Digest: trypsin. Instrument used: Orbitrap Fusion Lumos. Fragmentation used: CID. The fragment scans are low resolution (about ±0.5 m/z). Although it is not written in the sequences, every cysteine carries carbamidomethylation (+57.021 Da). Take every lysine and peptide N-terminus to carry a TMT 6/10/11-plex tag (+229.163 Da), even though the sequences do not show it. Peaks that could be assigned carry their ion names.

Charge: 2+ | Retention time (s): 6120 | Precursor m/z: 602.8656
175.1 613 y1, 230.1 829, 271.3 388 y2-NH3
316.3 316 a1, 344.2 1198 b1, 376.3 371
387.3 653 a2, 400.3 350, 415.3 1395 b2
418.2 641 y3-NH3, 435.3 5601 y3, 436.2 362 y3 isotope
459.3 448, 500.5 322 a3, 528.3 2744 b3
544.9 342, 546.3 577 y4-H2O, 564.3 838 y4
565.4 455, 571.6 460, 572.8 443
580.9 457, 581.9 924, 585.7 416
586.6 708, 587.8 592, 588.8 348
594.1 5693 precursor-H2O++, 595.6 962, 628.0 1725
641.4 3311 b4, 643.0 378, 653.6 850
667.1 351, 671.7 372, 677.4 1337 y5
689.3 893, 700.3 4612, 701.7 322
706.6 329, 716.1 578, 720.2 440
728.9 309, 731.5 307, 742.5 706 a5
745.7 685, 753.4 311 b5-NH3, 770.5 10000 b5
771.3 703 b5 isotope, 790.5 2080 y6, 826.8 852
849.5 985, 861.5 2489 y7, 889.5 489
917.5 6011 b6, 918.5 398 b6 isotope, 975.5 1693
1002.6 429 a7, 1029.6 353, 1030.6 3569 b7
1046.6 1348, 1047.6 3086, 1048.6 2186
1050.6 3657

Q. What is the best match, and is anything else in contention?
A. NALIEFIR (confidence 0.99)

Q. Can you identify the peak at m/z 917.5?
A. The signal at m/z 917.5 is annotated b6: the first 6 residues (NALIEF), charge 1+.

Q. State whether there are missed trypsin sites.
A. The peptide contains none.

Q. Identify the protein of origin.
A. Threonine--tRNA ligase 1, cytoplasmic (TARS1, P26639), residues 354 to 361.

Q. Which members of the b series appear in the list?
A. b1, b2, b3, b4, b5, b6 and b7.